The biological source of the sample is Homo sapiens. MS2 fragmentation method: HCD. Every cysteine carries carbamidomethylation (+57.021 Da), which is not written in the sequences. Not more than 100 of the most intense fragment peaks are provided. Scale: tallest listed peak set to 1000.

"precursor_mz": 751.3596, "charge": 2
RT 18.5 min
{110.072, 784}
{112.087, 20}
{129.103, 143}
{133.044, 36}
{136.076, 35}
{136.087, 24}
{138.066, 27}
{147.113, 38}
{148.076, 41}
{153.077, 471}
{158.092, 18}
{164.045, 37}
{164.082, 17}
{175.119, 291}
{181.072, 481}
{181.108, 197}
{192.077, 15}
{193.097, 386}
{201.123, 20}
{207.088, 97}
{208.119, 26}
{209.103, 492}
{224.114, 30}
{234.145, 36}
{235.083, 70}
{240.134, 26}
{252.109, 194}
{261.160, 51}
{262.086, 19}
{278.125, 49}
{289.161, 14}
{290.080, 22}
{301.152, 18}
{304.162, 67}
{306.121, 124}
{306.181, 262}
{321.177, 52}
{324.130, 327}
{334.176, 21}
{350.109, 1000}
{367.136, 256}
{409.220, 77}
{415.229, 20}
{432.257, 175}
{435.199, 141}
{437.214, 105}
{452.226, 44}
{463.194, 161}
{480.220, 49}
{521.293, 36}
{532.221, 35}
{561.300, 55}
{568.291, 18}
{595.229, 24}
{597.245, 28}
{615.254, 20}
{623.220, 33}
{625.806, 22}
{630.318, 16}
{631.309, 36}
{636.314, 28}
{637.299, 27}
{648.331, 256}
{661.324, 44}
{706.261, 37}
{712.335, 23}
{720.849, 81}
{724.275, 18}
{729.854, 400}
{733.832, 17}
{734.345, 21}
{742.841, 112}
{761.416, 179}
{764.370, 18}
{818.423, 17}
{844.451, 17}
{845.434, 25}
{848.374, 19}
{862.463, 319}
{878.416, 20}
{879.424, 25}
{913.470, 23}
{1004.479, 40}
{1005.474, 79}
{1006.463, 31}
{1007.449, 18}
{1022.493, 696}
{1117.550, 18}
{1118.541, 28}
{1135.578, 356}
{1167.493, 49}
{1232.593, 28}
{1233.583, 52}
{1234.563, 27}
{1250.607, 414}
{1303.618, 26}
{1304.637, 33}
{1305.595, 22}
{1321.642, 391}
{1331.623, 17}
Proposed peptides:
  [+43.0058]-HADICTLSEKER [very strong, 99%]
Molecular formula: C60H100N20O23S | Monoisotopic mass: 1500.6991 Da | Precursor error: +3.7 ppm | Bonds covered: 11 of 11 | Measured neutral mass: 1500.705 Da | Order not shown by the fragments: none
Identified fragments: 175.119 (y1), 304.162 (y2), 432.257 (y3), 561.300 (y4), 648.331 (y5), 761.416 (y6), 862.463 (y7), 1022.493 (y8), 1135.578 (y9), 568.291 (y9^2+), 1250.607 (y10), 625.806 (y10^2+), 1321.642 (y11), 661.324 (y11^2+), 181.072 (b1), 252.109 (b2), 367.136 (b3), 480.220 (b4), 158.092 (y1-17), 415.229 (y3-17), 630.318 (y5-18), 631.309 (y5-17), 844.451 (y7-18), 845.434 (y7-17), 1004.479 (y8-18), 1005.474 (y8-17), 1118.541 (y9-17), 1232.593 (y10-18), 1233.583 (y10-17), 153.077 (a1), 224.114 (a2), 452.226 (a4), 742.841 (p-17^2+), 201.123 (int(LS)), 262.086 (int(CT)), 110.072 (imm. H), 112.087 (imm. R-17), 133.044 (imm. C(cam))